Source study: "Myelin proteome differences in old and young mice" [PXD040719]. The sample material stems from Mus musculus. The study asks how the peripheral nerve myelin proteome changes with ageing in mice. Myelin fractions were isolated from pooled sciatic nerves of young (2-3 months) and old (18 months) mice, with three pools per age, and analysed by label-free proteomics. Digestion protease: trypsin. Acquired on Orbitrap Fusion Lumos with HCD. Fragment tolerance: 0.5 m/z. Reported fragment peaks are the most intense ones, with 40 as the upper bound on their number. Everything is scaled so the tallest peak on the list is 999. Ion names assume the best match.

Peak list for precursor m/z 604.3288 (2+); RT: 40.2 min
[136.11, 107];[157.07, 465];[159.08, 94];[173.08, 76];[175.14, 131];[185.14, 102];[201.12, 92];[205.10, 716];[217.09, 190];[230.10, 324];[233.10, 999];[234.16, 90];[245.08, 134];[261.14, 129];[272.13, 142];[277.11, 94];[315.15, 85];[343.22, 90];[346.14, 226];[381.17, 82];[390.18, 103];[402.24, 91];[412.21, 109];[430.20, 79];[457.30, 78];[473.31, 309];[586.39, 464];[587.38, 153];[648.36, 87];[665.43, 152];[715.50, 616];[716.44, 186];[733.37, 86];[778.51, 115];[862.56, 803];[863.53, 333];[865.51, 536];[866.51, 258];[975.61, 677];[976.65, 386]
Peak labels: 175.14 (y1), 402.24 (y3), 473.31 (y4), 586.39 (y5), 715.50 (y6), 862.56 (y7), 975.61 (y8), 233.10 (b2), 346.14 (b3), 157.07 (y1-H2O), 205.10 (a2), 587.38 (y5 iso1), 716.44 (y6 iso1), 863.53 (y7 iso1), 976.65 (y8 iso1)
Best match: TMLFEIANLR (confident, 99%)
Modified residues: none; Precursor mass error: -0.0 ppm; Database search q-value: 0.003